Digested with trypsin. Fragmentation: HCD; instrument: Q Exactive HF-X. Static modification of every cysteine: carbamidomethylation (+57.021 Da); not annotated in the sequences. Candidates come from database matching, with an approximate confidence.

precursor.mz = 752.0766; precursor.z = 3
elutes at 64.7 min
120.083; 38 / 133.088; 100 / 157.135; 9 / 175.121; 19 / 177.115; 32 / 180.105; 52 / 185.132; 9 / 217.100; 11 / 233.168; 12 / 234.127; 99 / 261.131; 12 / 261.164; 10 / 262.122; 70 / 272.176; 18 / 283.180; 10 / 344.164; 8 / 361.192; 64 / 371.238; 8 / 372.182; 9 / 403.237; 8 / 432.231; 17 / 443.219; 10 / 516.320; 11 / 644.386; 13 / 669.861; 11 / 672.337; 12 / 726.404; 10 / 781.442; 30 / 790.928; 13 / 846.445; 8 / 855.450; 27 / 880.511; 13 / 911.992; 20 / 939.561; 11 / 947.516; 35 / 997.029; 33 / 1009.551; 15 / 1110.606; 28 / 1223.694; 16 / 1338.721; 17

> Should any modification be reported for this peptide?
No.

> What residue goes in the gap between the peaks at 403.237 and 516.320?
For a gap of 113.083, the match is leucine or isoleucine (L/I), with residue mass 113.084.

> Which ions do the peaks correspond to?
y1 175.121, y3 403.237, y4 516.320, y5 644.386, y6 781.442, y7 880.511, y8 1009.551, y9 1110.606, y10 1223.694, y11 1338.721, y11(2+) 669.861, y12(2+) 726.404, y13(2+) 790.928, y14(2+) 855.450, y15(2+) 911.992, y16(2+) 947.516, b2 262.122, b3 361.192, b4 432.231, y14-H2O(2+) 846.445, b3-NH3 344.164, a2 234.127, int AI-CO 157.135, int AI 185.132, int IEE 372.182, int AIEE 443.219, immonium F 120.083

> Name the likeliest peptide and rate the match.
NFVAIEELDLTEVHQLLDR, very strong, 99%